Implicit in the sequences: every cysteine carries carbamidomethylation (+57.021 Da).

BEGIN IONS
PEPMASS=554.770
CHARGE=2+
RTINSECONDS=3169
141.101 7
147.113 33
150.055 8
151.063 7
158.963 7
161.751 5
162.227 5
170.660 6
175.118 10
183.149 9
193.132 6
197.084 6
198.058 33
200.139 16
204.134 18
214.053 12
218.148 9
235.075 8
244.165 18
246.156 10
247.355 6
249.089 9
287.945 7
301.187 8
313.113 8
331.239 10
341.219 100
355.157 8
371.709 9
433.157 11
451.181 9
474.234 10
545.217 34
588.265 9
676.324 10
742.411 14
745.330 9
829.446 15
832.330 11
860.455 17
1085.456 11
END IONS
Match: TM(+15.99)AADYVPPK
ID confidence: 90%
Mods: oxidation on M2
Intensity explained: 32%
Bonds covered: 4 of 9
Neutral mass: 1107.525 Da
Explained peaks:
* 341.22 = y3
* 147.11 = y1
* 244.17 = y2
* 860.46 = y8
* 249.09 = b2

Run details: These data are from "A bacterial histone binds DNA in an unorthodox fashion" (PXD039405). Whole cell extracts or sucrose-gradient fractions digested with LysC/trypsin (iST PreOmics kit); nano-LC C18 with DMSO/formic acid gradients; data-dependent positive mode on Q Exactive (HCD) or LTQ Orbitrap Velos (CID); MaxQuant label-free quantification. Sample details: organism: Bdellovibrio bacteriovorus; material: cells; extract: whole cell extract; method: Q Exactive, HCD, 120 min gradient. Enzymatic digestion was performed using trypsin. Note that fragmentation was by HCD.